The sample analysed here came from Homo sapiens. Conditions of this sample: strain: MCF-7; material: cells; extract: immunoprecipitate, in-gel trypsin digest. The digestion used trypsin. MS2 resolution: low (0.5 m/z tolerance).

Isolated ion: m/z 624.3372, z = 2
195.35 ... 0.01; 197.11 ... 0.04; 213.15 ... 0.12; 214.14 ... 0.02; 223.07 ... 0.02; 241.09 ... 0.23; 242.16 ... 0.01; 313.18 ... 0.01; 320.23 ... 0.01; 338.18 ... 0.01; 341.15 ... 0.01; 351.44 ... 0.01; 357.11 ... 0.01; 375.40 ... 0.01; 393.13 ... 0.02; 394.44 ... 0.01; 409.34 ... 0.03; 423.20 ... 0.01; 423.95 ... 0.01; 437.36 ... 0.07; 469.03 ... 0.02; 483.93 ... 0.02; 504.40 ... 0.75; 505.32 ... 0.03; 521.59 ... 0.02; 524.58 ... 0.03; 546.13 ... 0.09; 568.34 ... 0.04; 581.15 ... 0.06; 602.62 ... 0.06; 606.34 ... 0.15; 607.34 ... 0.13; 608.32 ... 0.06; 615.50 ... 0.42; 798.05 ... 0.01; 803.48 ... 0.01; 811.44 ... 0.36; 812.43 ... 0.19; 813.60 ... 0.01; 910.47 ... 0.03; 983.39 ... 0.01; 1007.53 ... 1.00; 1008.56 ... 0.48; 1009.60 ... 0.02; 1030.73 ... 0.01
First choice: [+26.0157]-LTPVPDSFFAK
P(correct): 35%
Neutral mass: 1246.660 Da
Peaks accounted for:
195.35 ... 0.01 n/a; 197.11 ... 0.04 n/a; 213.15 ... 0.12 a2; 214.14 ... 0.02 n/a; 223.07 ... 0.02 n/a; 241.09 ... 0.23 b2; 242.16 ... 0.01 n/a; 313.18 ... 0.01 n/a; 320.23 ... 0.01 n/a; 338.18 ... 0.01 n/a; 341.15 ... 0.01 n/a; 351.44 ... 0.01 n/a; 357.11 ... 0.01 n/a; 375.40 ... 0.01 n/a; 393.13 ... 0.02 n/a; 394.44 ... 0.01 n/a; 409.34 ... 0.03 a4; 423.20 ... 0.01 n/a; 423.95 ... 0.01 n/a; 437.36 ... 0.07 b4; 469.03 ... 0.02 n/a; 483.93 ... 0.02 n/a; 504.40 ... 0.75 y9^2; 505.32 ... 0.03 n/a; 521.59 ... 0.02 n/a; 524.58 ... 0.03 n/a; 546.13 ... 0.09 n/a; 568.34 ... 0.04 n/a; 581.15 ... 0.06 n/a; 602.62 ... 0.06 n/a; 606.34 ... 0.15 n/a; 607.34 ... 0.13 n/a; 608.32 ... 0.06 n/a; 615.50 ... 0.42 p-H2O^2; 798.05 ... 0.01 n/a; 803.48 ... 0.01 n/a; 811.44 ... 0.36 y7; 812.43 ... 0.19 y7+i; 813.60 ... 0.01 n/a; 910.47 ... 0.03 y8; 983.39 ... 0.01 n/a; 1007.53 ... 1.00 y9; 1008.56 ... 0.48 y9+i; 1009.60 ... 0.02 n/a; 1030.73 ... 0.01 n/a